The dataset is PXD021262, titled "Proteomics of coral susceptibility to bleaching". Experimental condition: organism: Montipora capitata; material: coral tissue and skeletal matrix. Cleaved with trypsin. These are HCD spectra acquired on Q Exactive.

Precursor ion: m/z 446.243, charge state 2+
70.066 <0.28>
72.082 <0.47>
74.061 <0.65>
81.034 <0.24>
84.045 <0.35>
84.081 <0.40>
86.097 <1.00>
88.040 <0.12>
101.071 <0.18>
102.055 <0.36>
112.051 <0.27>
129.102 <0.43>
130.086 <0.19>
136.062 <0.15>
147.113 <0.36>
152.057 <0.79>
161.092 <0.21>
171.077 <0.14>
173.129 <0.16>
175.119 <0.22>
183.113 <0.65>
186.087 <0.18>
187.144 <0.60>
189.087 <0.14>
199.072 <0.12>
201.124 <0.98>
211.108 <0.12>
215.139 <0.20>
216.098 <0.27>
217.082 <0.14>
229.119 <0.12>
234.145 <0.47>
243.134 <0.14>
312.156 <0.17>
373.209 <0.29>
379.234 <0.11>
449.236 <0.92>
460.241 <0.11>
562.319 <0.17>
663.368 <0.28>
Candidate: EVTISQSK (high, 99%)
Modified residues: none
Formula: C37H66N10O15
Theoretical neutral mass: 890.4709 Da
Matched intensity: 68%
Backbone bonds with an ion: 5 of 7
Ions assigned:
imm. V	72.082
imm. T	74.061
imm. E-H2O	84.045
imm. K-NH3	84.081
imm. L/I	86.097
imm. Q	101.071
a1	102.055
y1-H2O	129.102
y1-NH3	130.086
y1	147.113
int. TI-CO	187.144
a2	201.124
b2-H2O	211.108
int. TI	215.139
int. SQ	216.098
b2	229.119
y2	234.145
b3-H2O	312.156
y7-NH3^2	373.209
y4	449.236
y5	562.319
y6	663.368